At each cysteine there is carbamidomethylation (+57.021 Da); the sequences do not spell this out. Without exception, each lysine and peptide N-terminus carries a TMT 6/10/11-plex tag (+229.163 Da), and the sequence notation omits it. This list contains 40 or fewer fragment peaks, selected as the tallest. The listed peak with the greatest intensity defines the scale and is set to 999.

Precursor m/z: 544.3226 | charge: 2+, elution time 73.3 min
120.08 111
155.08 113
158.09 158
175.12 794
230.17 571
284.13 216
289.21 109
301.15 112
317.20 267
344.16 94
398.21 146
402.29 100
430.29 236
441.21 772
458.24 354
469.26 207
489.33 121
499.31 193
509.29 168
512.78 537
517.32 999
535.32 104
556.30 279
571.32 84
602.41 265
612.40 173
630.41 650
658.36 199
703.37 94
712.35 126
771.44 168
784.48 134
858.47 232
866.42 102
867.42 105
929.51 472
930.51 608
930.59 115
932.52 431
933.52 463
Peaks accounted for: y1 175.12, y4 458.24, y5 571.32, y6 658.36, y7 771.44, b1 317.20, b2 430.29, b3 517.32, b4 630.41, b6 784.48, y1-NH3 158.09, y3-NH3 344.16, y4-NH3 441.21, b3-H2O 499.31, b4-H2O 612.40, a1 289.21, a2 402.29, a3 489.33, a4 602.41, p-H2O^2 535.32, internal PG 155.08, internal PGE 284.13, whole tag 230.17
Ranked matches:
1. SLSLPGER (confident)
Chemical formula: C44[13C]4H83N12[15N]O15 | Error: +6.5 ppm | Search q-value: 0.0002 | Protein match: Aminotransferase (Dhaf_2311, B8FTA8) | Residues: 246-253 | Organism: Desulfitobacterium hafniense | Stretches of unproven order: P5-G6

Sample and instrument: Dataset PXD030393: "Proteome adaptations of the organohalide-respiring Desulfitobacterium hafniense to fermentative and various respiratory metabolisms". The sample was sourced from Desulfitobacterium hafniense DCB-2. Sample details: strain: DCB-2; material: cells; extract: OFF-Gel peptide fraction; fraction: 07. enzyme=trypsin. Instrument: Orbitrap Fusion Lumos, HCD.